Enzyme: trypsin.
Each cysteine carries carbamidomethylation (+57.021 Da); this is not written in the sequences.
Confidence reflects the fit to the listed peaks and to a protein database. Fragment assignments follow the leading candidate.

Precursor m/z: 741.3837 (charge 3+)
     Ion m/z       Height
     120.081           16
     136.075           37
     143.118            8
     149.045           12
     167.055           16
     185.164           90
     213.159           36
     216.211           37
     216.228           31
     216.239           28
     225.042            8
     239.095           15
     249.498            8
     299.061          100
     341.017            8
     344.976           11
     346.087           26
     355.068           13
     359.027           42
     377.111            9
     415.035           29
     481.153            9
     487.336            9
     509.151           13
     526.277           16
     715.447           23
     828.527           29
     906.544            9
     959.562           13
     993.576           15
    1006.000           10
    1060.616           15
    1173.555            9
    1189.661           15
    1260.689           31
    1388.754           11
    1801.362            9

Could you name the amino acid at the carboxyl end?
R = arginine.

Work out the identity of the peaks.
a2 at 185.164 | imm. Y at 136.075 | b2 at 213.159 | y11 at 1260.689 | y7 at 828.527 | internal DDD at 346.087 | y6 at 715.447 | y10 at 1189.661 | y9 at 1060.616 | y8 at 959.562 | internal DDDY at 509.151 | y12 at 1388.754 | y4 at 487.336

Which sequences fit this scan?
LVDDDYIQAETMILDALKR - almost certain